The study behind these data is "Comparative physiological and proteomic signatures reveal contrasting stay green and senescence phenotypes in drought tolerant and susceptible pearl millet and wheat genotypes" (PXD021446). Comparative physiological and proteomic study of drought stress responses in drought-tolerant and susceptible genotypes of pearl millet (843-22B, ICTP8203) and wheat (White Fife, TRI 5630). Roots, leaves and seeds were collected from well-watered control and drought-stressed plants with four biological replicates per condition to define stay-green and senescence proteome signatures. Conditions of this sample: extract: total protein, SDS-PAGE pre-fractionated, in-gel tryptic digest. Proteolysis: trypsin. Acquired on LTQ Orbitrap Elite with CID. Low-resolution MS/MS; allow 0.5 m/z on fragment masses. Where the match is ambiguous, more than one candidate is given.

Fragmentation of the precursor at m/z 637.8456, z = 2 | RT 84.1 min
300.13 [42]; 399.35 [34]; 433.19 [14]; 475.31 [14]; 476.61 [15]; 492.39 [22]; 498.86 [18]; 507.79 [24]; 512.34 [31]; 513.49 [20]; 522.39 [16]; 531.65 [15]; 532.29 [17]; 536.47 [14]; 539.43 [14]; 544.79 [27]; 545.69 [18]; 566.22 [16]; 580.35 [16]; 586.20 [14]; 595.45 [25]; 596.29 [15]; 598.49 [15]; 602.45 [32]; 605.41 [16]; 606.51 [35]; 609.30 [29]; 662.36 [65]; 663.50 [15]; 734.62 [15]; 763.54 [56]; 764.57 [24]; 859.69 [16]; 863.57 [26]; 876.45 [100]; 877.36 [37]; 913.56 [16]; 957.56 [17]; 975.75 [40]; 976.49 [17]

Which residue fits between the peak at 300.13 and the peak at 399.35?
The peaks are 99.22 apart, matching valine (V) with residue mass 99.07.

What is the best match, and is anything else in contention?
DALVLTGLESEK - 99%

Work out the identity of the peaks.
- 492.39: y4
- 605.41: y5
- 662.36: y6
- 763.54: y7
- 876.45: y8
- 975.75: y9
- 544.79: y10 2+
- 580.35: y11 2+
- 300.13: b3
- 399.35: b4
- 512.34: b5
- 475.31: y4-NH3
- 957.56: y9-H2O
- 595.45: b6-H2O
- 663.50: y6 iso1
- 764.57: y7 iso1
- 877.36: y8 iso1

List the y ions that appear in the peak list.
y4, y5, y6, y7, y8, y9, y10 and y11.

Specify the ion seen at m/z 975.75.
m/z 975.75 is y9: the last 9 residues (VLTGLESEK), charge 1+.

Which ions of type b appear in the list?
b3, b4 and b5.

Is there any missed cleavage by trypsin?
None.